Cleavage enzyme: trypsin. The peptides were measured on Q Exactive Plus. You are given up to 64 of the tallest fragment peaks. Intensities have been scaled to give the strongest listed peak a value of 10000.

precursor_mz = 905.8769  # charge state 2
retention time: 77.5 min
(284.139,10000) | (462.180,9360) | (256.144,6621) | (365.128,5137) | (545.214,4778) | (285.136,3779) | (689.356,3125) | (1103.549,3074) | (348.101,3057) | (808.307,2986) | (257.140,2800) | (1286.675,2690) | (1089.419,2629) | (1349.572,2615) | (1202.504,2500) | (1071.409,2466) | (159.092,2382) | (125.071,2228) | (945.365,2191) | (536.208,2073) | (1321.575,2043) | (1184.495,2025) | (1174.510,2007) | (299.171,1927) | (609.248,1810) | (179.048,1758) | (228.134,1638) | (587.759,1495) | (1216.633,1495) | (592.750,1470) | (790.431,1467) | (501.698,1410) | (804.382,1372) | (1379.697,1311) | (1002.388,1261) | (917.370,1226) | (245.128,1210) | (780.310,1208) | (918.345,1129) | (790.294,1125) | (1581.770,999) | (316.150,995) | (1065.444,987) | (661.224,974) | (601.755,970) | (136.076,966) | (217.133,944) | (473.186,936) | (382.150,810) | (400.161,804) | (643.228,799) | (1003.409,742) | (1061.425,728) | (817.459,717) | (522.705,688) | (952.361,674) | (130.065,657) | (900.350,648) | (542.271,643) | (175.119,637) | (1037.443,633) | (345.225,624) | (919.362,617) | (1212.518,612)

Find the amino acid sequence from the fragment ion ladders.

The uncharged mass of the precursor at m/z 905.8769 (2+) is 1809.739 Da.

We read the y series from the C-terminus, starting from water plus a proton (19.018):
y1 179.048: +160.030 = C(+57.02)
y2 365.128: +186.080 = W
y3 462.180: +97.052 = P
y4 609.248: +147.068 = F
From the last y ion up to MH+: 1201.50 = a stretch that the mass alone does not identify

From a start of one proton (1.007), the b ions read from the N-terminal end:
b2 285.136: +284.129 = a mass that would fit F + H
b3 400.161: +115.025 = D
b(n) 808.307: +408.146 = a stretch that the mass alone does not identify
b(n) 945.365: +137.058 = H
b(n) 1002.388: +57.023 = G
b(n) 1089.419: +87.031 = S
b(n) 1202.504: +113.085 = L/I
b(n) 1349.572: +147.068 = F
Taking water and the last b ion from MH+ leaves 443.16 = a stretch that the mass alone does not identify

These steps get as far as {284.129}D{408.146}HGSLFPWC(cam), leaving the gaps open. L stands for leucine or isoleucine, which have the same mass.

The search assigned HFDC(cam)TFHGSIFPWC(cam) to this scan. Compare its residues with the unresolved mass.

284.129 = HF (calculated 284.127)
408.146 = C(cam)TF (calculated 408.147)
The whole peptide comes to 1809.739 Da, against 1809.739 measured.

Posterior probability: 0.99
Interpreted peaks:
284.139,int PW
462.180,y3
256.144,int PW-CO
365.128,y2
545.214,b9 2+
285.136,b2
808.307,b6
257.140,a2
1089.419,b9
1349.572,b11
1202.504,b10
1071.409,b9-H2O
159.092,immonium W
945.365,b7
536.208,b9-H2O 2+
1321.575,a11
1184.495,b10-H2O
1174.510,a10
609.248,y4
179.048,y1
592.750,b10-H2O 2+
501.698,b8 2+
1002.388,b8
917.370,a7
245.128,int FP
780.310,a6
790.294,b6-H2O
601.755,b10 2+
217.133,int FP-CO
473.186,b7 2+
382.150,b3-H2O
400.161,b3
643.228,b5-H2O
1061.425,a9